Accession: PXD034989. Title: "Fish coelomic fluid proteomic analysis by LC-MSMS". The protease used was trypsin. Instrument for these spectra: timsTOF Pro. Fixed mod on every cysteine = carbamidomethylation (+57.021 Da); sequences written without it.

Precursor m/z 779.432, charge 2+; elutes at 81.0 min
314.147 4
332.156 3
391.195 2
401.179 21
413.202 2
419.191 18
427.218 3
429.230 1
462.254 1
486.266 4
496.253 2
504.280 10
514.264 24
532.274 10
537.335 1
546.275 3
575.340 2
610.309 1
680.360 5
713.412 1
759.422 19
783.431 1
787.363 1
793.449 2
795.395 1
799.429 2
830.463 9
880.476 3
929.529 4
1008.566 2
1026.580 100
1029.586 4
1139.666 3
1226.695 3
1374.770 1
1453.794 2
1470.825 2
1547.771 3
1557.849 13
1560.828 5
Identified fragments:
mz,ion
314.147,b3-18
332.156,b3
391.195,a4
401.179,b4-18
413.202,internal PSLD
419.191,b4
429.230,internal SLDL
462.254,y4
504.280,a5
514.264,b5-18
532.274,b5
575.340,y5
759.422,y7
799.429,b8
830.463,y8
929.529,y9
1008.566,y10-18
1026.580,y10
1139.666,y11
1226.695,y12
1453.794,y14-17
1470.825,y14
1557.849,parent
Possible identities: {"SPFSIPVAPSLDLSK": "99%"}
Modifications: none | Formula: C72H116N16O22 | Backbone bonds with an ion: 9 of 14 | Order taken from the database: P2-F3, P9-S10, D12-K15